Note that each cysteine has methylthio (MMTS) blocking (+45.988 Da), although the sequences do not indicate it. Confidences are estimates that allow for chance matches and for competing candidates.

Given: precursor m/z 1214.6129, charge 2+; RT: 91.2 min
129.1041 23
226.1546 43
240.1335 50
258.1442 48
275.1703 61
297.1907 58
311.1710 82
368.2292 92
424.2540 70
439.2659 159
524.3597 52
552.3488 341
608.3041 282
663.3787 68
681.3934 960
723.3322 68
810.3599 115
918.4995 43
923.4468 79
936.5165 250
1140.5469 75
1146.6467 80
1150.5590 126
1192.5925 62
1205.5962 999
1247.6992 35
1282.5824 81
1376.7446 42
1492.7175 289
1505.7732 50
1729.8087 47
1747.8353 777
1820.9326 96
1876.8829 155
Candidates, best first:
1. KPAAAIEPGTPITEELSN[+0.9840]GFEQK 0.99
Calculated monoisotopic mass: 2427.2169 Da
Precursor mass error: -2.3 ppm
Matched intensity: 96%
Bonds covered: 16 of 22
Order not fixed by the main ion series: P8-T10, P11-I12, G19-E21, Q22-K23
What each peak is:
275.1703  y2
608.3041  y5
723.3322  y6
810.3599  y7
923.4468  y8
1282.5824  y11
1492.7175  y13
1747.8353  y16
1876.8829  y17
1150.5590  y22^2+
226.1546  b2
297.1907  b3
368.2292  b4
439.2659  b5
552.3488  b6
681.3934  b7
936.5165  b10
1146.6467  b12
1247.6992  b13
1376.7446  b14
1505.7732  b15
1820.9326  b18
258.1442  y2-17
1729.8087  y16-18
663.3787  b7-18
918.4995  b10-18
1205.5962  parent-18^2+
240.1335  int. PAA
311.1710  int. PAAA
424.2540  int. PAAAI

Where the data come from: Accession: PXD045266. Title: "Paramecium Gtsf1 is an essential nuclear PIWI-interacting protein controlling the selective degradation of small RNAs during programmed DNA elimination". Material from Paramecium triaurelia was analysed. Experimental condition: strain: 51; material: whole cells; time: about 1.5 h before onset of autogamy; extract: anti-FLAG immunoprecipitation. Proteins were cut into peptides with trypsin. Spectra from LTQ Orbitrap Elite.